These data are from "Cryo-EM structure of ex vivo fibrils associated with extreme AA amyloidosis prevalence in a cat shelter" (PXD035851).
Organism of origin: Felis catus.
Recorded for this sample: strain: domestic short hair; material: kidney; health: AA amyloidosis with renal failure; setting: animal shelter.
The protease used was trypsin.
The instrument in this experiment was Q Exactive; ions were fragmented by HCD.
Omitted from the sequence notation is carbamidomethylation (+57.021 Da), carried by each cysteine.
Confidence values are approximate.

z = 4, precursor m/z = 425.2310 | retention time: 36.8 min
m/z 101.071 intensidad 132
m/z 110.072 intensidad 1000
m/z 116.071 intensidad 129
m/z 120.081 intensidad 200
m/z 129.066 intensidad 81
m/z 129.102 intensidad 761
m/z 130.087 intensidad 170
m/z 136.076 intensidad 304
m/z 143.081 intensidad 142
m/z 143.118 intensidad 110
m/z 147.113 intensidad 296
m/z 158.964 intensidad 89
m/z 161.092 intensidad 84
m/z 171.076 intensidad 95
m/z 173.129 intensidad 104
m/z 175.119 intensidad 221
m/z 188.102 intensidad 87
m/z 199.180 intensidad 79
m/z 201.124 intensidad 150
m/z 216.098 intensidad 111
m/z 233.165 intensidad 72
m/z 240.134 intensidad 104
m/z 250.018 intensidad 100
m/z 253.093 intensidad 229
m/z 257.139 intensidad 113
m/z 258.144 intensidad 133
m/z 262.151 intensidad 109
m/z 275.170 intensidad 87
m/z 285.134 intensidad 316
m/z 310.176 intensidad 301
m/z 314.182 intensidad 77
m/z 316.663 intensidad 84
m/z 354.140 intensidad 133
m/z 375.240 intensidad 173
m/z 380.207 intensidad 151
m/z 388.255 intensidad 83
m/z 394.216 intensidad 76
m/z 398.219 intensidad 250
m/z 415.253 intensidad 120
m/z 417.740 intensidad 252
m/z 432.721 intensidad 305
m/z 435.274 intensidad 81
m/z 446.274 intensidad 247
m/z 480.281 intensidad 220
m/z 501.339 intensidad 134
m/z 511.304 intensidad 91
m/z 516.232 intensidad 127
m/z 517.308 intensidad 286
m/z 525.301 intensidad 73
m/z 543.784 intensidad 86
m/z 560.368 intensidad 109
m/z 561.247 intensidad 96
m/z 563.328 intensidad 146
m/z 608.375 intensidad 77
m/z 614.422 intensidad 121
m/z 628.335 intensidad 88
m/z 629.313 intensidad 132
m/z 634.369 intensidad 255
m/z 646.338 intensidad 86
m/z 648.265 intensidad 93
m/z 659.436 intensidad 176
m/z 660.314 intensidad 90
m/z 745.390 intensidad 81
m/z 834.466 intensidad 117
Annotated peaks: y1 +K (147.113) | y2 +Y (310.176) | y4 +GI (480.281) | y5 +K (608.375) | y7 +PE (834.466) | y7(2+) (417.740) | y9(2+) +HD (543.784) | b2 +HF (285.134) | b3 +I (398.219) | b4 +I (511.304) | b7(2+) +THD (432.721) | y1-H2O (129.102) | y1-NH3 (130.087) | b3-H2O (380.207) | b11-H2O(2+) (629.313) | a2 (257.139) | EK-H2O internal (240.134) | HD internal (253.093) | EK internal (258.144) | THD internal (354.140) | PEKGI internal (525.301) | H immonium (110.072) | F immonium (120.081) | Y immonium (136.076)
Match: HFIITHDPEKGIYK
Estimated confidence: 0.99
Intensity explained: 55% | Cleavages seen: 9 of 13 | Taxon: Felis catus | Order not fixed by the main ion series: H1-F2, H6-D7, P8-E9, G11-I12